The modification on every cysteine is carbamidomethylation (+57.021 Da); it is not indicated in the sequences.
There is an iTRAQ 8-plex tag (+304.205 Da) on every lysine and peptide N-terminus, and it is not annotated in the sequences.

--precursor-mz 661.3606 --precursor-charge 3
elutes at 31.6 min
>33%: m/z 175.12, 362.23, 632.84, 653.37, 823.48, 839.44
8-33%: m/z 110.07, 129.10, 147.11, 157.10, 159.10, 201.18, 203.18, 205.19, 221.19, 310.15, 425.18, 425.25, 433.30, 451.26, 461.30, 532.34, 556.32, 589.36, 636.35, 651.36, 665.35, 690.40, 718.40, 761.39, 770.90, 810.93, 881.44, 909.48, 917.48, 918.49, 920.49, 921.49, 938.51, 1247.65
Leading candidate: GVAGEP(+15.99)GRDGLPGGPGLR [70%]; other [30%]
Precursor neutral mass: 1981.060 Da
Fragment ions: 175.12 (y1), 556.32 (y6), 653.37 (y7), 823.48 (y9), 938.51 (y10), 632.84 (y13^2), 761.39 (y16^2), 810.93 (y17^2), 362.23 (b1), 461.30 (b2), 532.34 (b3), 589.36 (b4), 718.40 (b5), 665.35 (b11^2), 770.90 (b14^2), 425.25 (y4-NH3), 636.35 (y7-NH3), 920.49 (y10-H2O), 921.49 (y10-NH3), 1247.65 (y13-NH3), 839.44 (b16-NH3^2), 433.30 (a2), 690.40 (a5)

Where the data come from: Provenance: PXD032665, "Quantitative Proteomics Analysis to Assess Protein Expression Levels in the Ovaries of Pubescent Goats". organism=Capra hircus. Conditions of this sample: strain: Anhui white goat; material: ovary; itraq mix: prepubertal and pubertal ovaries. Protein cleavage by trypsin. Source instrument: Q Exactive HF.